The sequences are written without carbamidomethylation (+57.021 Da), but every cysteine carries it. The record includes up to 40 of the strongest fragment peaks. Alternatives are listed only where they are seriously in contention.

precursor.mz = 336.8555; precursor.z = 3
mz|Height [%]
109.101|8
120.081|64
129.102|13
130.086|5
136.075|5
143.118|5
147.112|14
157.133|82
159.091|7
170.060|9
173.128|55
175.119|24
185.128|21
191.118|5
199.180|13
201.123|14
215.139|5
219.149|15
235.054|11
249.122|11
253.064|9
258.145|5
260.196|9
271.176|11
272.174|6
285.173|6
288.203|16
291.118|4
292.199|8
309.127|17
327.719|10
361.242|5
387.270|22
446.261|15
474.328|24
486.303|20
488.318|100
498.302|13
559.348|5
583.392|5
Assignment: FVFEPNKK
Posterior probability: 90%
Formula: C49H73N11O12 | Explained intensity: 19% | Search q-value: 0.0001 | Precursor neutral mass: 1007.545 Da | Order not fixed by the main ion series: F1-E4, P5-K7
Peak labels: 120.08 [imm(F)], 129.10 [y1-H2O+], 130.09 [y1-NH3+], 147.11 [y1+], 219.15 [a2+], 486.30 [y4+]

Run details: The biological source of the sample is Arabidopsis thaliana. Sample conditions: material: anthers; time: flower stage 12-15; genotype: QQS overexpression (35S:QQS-GFP); extract: anti-GFP immunoprecipitation. The proteins had been digested by trypsin. These are HCD spectra acquired on LTQ.